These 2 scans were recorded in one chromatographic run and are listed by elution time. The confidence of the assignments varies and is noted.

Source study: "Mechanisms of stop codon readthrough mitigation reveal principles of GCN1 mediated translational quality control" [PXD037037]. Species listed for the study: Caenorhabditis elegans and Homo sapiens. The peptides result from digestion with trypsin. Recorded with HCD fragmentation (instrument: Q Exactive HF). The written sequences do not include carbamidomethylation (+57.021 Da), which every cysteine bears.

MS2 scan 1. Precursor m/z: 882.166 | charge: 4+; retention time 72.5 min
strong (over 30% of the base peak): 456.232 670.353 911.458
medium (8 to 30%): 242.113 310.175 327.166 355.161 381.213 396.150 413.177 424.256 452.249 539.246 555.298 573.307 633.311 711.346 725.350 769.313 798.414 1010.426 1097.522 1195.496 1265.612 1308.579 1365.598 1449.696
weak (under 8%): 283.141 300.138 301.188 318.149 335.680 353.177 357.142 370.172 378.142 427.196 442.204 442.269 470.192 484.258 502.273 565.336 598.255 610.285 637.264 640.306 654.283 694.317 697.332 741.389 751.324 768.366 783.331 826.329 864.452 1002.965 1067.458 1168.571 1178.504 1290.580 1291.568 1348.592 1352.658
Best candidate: no confident match

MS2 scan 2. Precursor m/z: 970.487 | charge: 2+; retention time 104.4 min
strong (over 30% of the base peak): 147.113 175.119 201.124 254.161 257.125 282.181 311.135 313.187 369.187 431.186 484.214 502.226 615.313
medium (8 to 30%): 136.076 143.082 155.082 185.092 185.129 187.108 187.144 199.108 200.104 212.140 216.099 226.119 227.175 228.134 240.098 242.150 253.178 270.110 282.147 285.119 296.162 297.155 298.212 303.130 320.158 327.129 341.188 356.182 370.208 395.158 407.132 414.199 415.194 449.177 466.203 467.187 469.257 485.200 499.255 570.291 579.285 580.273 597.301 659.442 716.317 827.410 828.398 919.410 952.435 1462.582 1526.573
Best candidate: unknown